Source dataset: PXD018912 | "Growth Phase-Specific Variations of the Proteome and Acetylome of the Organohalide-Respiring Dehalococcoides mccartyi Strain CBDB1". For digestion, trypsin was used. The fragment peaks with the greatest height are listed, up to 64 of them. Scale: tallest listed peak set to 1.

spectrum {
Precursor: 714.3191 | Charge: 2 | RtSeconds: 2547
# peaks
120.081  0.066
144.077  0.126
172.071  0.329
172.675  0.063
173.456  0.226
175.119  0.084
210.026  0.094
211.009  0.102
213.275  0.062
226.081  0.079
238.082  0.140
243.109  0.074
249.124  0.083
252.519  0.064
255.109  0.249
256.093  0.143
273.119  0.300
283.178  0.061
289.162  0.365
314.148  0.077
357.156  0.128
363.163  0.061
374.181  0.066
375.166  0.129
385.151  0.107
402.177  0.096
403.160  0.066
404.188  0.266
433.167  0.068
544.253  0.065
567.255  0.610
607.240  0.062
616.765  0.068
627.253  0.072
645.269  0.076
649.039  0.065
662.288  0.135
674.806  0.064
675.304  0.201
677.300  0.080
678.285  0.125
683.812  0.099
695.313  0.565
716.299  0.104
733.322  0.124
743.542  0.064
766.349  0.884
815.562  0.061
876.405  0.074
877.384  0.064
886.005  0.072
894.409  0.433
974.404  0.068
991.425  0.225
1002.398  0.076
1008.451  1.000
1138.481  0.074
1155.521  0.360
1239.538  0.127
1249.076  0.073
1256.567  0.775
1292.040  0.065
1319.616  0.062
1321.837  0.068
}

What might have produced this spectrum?
1. (carb)-QTFNQAQYDNR [0.90]

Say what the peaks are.
F immonium = 120.081; a1 = 144.077; b1 = 172.071; y1 = 175.119; int. NQ = 243.109; int. TF = 249.124; b2-H2O = 255.109; b2-NH3 = 256.093; b2 = 273.119; y2 = 289.162; int. NQA = 314.148; y6-NH3^2+ = 375.166; b3-H2O = 402.177; b3-NH3 = 403.160; y3 = 404.188; y4 = 567.255; b5-NH3 = 645.269; b5 = 662.288; y5-H2O = 677.300; y5-NH3 = 678.285; y5 = 695.313; b6-NH3 = 716.299; b6 = 733.322; y6 = 766.349; y7-H2O = 876.405; y7-NH3 = 877.384; y7 = 894.409; y8-NH3 = 991.425; y8 = 1008.451; y9 = 1155.521; y10-NH3 = 1239.538; y10 = 1256.567

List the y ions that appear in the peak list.
y1, y2, y3, y4, y5, y6, y7, y8, y9 and y10.